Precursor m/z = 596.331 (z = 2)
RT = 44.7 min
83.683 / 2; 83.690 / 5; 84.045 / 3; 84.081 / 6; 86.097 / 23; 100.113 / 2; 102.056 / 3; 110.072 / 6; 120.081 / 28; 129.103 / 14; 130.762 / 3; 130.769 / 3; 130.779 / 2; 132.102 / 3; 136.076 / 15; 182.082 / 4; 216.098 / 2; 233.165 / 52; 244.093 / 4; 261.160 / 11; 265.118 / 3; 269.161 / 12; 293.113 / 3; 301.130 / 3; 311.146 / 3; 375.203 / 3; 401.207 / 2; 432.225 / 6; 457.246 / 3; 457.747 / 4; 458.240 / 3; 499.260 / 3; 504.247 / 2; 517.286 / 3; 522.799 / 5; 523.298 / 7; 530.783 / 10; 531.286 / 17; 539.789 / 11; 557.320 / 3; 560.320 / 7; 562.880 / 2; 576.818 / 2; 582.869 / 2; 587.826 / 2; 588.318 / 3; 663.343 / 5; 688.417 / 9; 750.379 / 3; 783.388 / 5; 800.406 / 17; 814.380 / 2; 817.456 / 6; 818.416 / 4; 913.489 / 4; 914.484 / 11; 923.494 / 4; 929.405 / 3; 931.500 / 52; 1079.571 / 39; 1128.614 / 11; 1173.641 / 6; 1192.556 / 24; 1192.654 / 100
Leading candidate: FINEKKYHL
Confidence: secure, 99%
Modifications: none; Molecular formula: C57H86N14O14; Monoisotopic mass: 1190.6448 Da; Share of listed intensity explained: 46%; Cleavages seen: 8 of 8; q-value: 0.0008; Precursor neutral mass: 1190.647 Da
Peak annotations: 84.05 (Imm-E-H2O), 84.08 (Imm-K-NH3), 86.10 (Imm-L/I), 102.06 (Imm-E), 110.07 (Imm-H), 120.08 (Imm-F), 132.10 (y1), 136.08 (Imm-Y), 216.10 (internal NE-CO), 233.17 (a2), 244.09 (internal NE), 261.16 (b2), 269.16 (y2), 301.13 (internal YH), 375.20 (b3), 432.23 (y3), 457.25 (y7-H2O^2+), 504.25 (b4), 522.80 (y8^2+), 530.78 (b8^2+), 557.32 (internal KKYH), 560.32 (y4), 688.42 (y5), 817.46 (y6), 913.49 (y7-H2O), 923.49 (b7), 931.50 (y7)

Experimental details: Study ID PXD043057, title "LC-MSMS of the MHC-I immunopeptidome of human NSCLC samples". organism=Homo sapiens. Recorded for this sample: material: lung tumor tissue; clinical group: non-small cell lung carcinoma; extract: MHC class I immunoprecipitation (W6/32), eluted peptides. The peptides were analyzed without enzymatic digestion. Instrument | orbitrap.